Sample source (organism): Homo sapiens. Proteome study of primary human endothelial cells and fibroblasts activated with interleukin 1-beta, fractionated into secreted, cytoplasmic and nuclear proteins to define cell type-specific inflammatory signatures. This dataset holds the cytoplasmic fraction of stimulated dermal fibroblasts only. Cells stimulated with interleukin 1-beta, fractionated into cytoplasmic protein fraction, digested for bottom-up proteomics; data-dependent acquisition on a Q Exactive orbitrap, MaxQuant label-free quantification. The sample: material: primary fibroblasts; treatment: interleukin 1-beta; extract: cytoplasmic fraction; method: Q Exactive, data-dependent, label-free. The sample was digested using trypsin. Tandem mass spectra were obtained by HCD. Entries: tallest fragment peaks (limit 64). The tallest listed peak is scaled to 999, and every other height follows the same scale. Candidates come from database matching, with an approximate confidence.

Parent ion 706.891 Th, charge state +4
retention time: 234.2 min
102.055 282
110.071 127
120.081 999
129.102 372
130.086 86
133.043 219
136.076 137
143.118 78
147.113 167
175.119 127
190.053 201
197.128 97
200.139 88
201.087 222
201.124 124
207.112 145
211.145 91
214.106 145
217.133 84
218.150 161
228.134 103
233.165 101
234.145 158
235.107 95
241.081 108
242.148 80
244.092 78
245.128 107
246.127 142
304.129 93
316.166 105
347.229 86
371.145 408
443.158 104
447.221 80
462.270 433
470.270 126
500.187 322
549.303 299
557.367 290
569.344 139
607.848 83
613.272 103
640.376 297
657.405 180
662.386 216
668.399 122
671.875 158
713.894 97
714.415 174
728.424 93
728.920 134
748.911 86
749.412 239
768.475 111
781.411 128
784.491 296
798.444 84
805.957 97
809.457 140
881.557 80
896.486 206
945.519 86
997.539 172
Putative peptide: RIAEVAKLFADAGLVC[Carbamidomethyl]ITSFISPFAK, 99%
PTMs: carbamidomethylation on C16; Elemental formula: C131H210N32O35S; Calculated monoisotopic mass: 2823.5357 Da; Matched intensity: 51%; Source protein: Bifunctional 3'-phosphoadenosine 5'-phosphosulfate synthase 2 (PAPSS2, O95340); Organism: Homo sapiens
Assignments:
102.055  E immonium
120.081  F immonium
129.102  y1-H2O
130.086  y1-NH3
133.043  C(cam) immonium
147.113  y1
200.139  y2-H2O
201.124  y2-NH3
218.150  y2
242.148  internal AGL
244.092  internal DAG
316.166  internal PFA
447.221  internal LFAD
462.270  y4
470.270  b4
549.303  y5
569.344  b5
607.848  b11²⁺
640.376  b6
662.386  y6
671.875  b13²⁺
728.424  b14²⁺
728.920  b14²⁺+i
768.475  b7
809.457  y7
881.557  b8
896.486  y8
997.539  y9